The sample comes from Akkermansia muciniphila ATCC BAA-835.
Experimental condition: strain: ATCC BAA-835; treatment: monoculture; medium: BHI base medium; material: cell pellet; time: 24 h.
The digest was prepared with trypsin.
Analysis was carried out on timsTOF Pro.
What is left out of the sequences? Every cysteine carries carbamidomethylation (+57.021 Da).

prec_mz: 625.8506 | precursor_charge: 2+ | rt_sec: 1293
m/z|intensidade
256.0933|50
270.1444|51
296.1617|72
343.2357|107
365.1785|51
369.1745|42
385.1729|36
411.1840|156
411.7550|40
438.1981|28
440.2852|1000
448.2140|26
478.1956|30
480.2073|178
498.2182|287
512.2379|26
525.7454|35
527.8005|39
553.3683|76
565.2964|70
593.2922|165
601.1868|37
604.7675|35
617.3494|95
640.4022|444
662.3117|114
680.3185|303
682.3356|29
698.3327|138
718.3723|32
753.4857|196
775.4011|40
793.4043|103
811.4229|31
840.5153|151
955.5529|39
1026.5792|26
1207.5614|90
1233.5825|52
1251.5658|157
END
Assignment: [Gln->pyro-Glu]-QIADSLSIPPVK - 0.99
Modified residues: cyclisation to pyroglutamate on the N-terminus
Chemical formula: C57H95N13O18
Precursor error: -4.1 ppm
Explained intensity: 75%
Cleavages seen: 8 of 11
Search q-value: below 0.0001
Species: Akkermansia muciniphila
Marked peaks:
- 296.1617: b3
- 343.2357: y3
- 411.1840: b4
- 411.7550: y8-H2O 2+
- 440.2852: y4
- 480.2073: b5-H2O
- 498.2182: b5
- 553.3683: y5
- 593.2922: b6-H2O
- 640.4022: y6
- 680.3185: b7-H2O
- 698.3327: b7
- 753.4857: y7
- 793.4043: b8-H2O
- 811.4229: b8
- 840.5153: y8
- 955.5529: y9
- 1026.5792: y10